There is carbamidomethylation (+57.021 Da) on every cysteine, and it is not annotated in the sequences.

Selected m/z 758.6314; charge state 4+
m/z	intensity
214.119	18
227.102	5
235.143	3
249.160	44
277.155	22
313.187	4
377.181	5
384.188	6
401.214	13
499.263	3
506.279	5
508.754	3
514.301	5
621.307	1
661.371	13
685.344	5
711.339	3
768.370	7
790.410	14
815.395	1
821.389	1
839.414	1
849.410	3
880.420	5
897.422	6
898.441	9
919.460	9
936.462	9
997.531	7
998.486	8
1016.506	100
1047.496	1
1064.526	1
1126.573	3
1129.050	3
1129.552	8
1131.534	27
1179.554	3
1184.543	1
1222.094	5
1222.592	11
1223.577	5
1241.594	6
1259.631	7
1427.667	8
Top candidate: LYVNVWGIGRDPDTWKDPEEFLPER (prob. 0.90)
Mods: none
Calculated monoisotopic mass: 3030.4876 Da
Bonds covered: 11 of 24
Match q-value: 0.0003
Neutral mass: 3030.496 Da
Peak assignments: 214.12 is VN internal | 227.10 is PE internal | 249.16 is a2 | 277.16 is b2 | 313.19 is VNV internal | 377.18 is YVN internal | 384.19 is y3-17 | 401.21 is y3 | 508.75 is y8(2+) | 514.30 is y4 | 621.31 is y10-18(2+) | 661.37 is y5 | 790.41 is y6 | 919.46 is y7 | 998.49 is y8-18 | 1016.51 is y8 | 1129.05 is y19(2+) | 1129.55 is y19(2+)+i | 1131.53 is y9 | 1222.09 is y20(2+) | 1222.59 is y20(2+)+i | 1259.63 is y10
Apparently also in the isolation window: YGLDGNTIDFIGHAVALHTNDQHLDQPAFDTVMR (5+, m/z 757.17): 506.28 is y4 | 768.37 is y6 | 839.41 is y7 | 936.46 is y8 | 1064.53 is y9 | 1179.55 is y10

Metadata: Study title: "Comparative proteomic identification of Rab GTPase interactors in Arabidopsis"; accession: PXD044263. Species of origin: Arabidopsis thaliana. Conditions of this sample: strain: Col-0; material: roots; treatment: naphthyl acetic acid; dose: 5 µM; time: 3 days after treatment (17 days growth); medium: 0.3x Murashige and Skoog, 1% sucrose, liquid; extract: anti-GFP co-immunoprecipitation of crosslinked microsomes. Proteins were proteolysed with trypsin. Measured on Q Exactive.